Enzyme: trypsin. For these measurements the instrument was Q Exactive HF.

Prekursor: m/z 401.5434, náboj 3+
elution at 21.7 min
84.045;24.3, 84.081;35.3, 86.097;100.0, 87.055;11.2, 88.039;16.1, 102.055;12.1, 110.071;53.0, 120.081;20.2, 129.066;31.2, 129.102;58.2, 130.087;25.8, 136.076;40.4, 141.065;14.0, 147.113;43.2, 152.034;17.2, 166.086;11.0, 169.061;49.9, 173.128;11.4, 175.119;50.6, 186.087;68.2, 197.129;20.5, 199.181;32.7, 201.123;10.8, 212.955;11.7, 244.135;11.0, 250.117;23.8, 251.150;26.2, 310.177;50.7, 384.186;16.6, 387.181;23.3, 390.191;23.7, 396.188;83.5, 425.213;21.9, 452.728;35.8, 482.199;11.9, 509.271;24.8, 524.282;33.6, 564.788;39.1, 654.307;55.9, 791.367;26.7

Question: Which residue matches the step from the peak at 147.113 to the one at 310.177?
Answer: That is a gap of 163.064, so it matches tyrosine (Y) (residue mass 163.063).

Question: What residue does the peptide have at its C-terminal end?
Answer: Lysine, i.e. K.

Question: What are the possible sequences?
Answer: GQILHSQEYK - firm, 99%

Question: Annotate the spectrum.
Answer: y1 147.113, y2 310.177, y5 654.307, y6 791.367, y6^2+ 396.188, y7^2+ 452.728, y8^2+ 509.271, b2 186.087, y1-H2O 129.102, y1-NH3 130.087, y6-H2O^2+ 387.181, y9-NH3^2+ 564.788, b2-NH3 169.061, int LH 251.150, int HSQE 482.199, imm E-H2O 84.045, imm K-NH3 84.081, imm L/I 86.097, imm E 102.055, imm H 110.071, imm Y 136.076

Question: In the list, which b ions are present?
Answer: b2.

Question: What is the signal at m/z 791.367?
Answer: Peak m/z 791.367 -> y6: the last 6 residues (HSQEYK), charge 1+.

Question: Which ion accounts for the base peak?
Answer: m/z 86.097 is labelled imm L/I, which refers to the immonium ion of leucine or isoleucine.

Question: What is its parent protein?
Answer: Flavin-containing monooxygenase (FMO4, G5E5J8), residues 168 to 177.